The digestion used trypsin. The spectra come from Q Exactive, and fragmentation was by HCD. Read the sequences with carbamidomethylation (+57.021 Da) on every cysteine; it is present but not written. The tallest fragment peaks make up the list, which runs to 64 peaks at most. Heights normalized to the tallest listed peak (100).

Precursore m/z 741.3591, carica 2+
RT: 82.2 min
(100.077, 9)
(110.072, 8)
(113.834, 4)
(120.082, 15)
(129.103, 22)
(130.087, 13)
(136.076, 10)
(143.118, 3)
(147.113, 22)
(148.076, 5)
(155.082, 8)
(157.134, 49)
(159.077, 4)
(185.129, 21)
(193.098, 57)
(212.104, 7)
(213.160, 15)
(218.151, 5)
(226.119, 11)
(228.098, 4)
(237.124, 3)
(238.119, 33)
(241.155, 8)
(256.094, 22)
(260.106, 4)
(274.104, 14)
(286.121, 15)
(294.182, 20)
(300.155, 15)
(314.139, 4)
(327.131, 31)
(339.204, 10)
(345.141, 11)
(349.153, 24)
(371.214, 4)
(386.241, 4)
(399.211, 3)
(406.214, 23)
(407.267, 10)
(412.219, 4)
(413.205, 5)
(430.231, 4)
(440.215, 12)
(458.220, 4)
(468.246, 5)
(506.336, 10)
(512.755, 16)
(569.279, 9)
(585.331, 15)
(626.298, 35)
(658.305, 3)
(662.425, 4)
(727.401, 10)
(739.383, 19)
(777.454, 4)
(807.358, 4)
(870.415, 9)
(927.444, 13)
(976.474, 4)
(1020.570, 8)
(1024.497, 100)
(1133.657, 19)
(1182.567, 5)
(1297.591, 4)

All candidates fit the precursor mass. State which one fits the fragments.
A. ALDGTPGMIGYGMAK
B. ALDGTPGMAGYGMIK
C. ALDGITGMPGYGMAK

A (ALDGTPGMIGYGMAK).

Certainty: near certain
Assignments: 1024.497: y10, 157.134: a2, 626.298: y6, 406.214: y4, 129.103: y1-H2O, 147.113: y1, 256.094: internal-DGT-H2O, 185.129: b2, 739.383: y7, 512.755: y10++, 300.155: b3, 286.121: internal-PGM, 274.104: internal-DGT, 927.444: y9, 130.087: y1-NH3, 440.215: b5-H2O, 136.076: immonium Y, 870.415: y8, 569.279: y5, 155.082: internal-PG, 1182.567: y12, 218.151: y2, 430.231: a5, 260.106: internal-GMA, 1297.591: y13, 458.220: b5, 159.077: internal-GT